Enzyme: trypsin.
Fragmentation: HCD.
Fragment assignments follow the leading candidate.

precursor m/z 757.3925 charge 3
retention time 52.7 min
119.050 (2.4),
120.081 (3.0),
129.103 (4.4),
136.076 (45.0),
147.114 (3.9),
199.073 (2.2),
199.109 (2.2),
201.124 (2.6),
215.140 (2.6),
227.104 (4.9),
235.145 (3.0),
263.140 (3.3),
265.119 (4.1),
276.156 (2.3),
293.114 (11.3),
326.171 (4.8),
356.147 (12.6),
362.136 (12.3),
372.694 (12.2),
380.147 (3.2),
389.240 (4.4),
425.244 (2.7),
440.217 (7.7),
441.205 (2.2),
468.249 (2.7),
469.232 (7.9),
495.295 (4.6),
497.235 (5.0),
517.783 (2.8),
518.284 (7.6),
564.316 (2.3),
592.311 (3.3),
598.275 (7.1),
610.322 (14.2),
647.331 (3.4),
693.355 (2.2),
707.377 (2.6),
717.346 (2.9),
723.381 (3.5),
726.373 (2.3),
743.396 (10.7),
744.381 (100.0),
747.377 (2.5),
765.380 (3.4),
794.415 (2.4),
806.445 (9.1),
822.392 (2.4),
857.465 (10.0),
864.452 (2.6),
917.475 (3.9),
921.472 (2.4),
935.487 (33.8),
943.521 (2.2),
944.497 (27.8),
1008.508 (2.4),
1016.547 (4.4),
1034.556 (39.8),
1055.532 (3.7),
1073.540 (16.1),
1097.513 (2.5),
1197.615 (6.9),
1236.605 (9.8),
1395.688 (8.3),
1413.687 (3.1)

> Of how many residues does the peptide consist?
It contains 21 residues.

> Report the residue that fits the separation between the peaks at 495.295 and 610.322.
Spacing 115.027 -> aspartate (D), residue mass 115.027.

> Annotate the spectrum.
147.114 [y1], 276.156 [y2], 389.240 [y3], 518.284 [y4], 647.331 [y5], 744.381 [y6], 372.694 [y6(2+)], 857.465 [y7], 944.497 [y8], 1073.540 [y9], 1236.605 [y10], 495.295 [b6], 610.322 [b7], 707.377 [b8], 806.445 [b9], 935.487 [b10], 1034.556 [b11], 1197.615 [b12], 1413.687 [b14], 129.103 [y1-H2O], 726.373 [y6-H2O], 1055.532 [y9-H2O], 592.311 [b7-H2O], 917.475 [b10-H2O], 1016.547 [b11-H2O], 1395.688 [b14-H2O], 199.109 [int PE-CO], 201.124 [int SL], 227.104 [int PE], 235.145 [int VY-CO], 263.140 [int VY], 265.119 [int YE-CO], 293.114 [int YE], 326.171 [int LDP], 356.147 [int PEE], 362.136 [int YES-H2O], 380.147 [int YES], 425.244 [int LDPV], 440.217 [int PGGLD], 469.232 [int LPEE], 598.275 [int PEELQ[Deamidated]], 717.346 [int PVEVYE], 136.076 [imm(Y)]

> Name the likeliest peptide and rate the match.
LGPGGLDPVEVYESLPEELQ[Deamidated]K
Confidence: 90%
Next best: n/a

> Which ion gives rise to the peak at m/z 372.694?
The peak at m/z 372.694 comes from y6(2+), that is, the last 6 residues (PEELQK), charge 2+.

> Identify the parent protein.
Hsp90 co-chaperone Cdc37 (CDC37, Q16543), residues 287 to 307.

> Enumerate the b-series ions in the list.
b6, b7, b8, b9, b10, b11, b12 and b14.

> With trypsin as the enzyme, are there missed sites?
None.